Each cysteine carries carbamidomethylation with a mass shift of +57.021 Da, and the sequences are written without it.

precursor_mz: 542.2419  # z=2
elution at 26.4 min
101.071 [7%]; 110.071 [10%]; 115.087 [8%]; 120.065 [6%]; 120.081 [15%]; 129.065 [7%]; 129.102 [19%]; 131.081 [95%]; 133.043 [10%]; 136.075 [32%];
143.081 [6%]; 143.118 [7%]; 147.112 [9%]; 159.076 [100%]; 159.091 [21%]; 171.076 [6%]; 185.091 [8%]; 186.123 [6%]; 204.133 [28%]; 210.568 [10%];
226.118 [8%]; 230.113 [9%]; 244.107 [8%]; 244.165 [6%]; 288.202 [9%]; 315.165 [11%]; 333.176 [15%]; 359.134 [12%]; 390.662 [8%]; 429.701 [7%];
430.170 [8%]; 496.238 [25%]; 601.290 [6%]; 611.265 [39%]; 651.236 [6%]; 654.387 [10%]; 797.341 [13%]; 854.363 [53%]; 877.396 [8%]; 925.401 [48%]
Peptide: SAAGWDYEGK 99%
Modifications: none; Chemical formula: C48H66N12O17; Monoisotopic mass: 1082.4669 Da; Error: +2.2 ppm; Intensity explained: 82%; Backbone bonds with an ion: 8 of 9; Protein: Src substrate cortactin-like (LOC116293864, A0A6P8HNF6)
Labelled peaks: y1 147.112, y2 204.133, y3 333.176, y4 496.238, y5 611.265, y6 797.341, y7 854.363, y8 925.401, b2 159.076, b3 230.113, y1-H2O 129.102, y2-H2O 186.123, y3-H2O 315.165, y6-NH3^2+ 390.662, a2 131.081, internal AG-CO 101.071, internal AA-CO 115.087, internal AG 129.065, internal AA 143.081, internal GW 244.107, internal GWD 359.134, internal AGWD 430.170, Imm-Y 136.075, Imm-W 159.091

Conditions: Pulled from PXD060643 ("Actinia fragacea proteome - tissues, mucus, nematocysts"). Sample from Actinia fragacea. Sample details: extract: SDT buffer protein extract, trypsin digest. Protein cleavage by trypsin. The measurements were made on Q Exactive HF.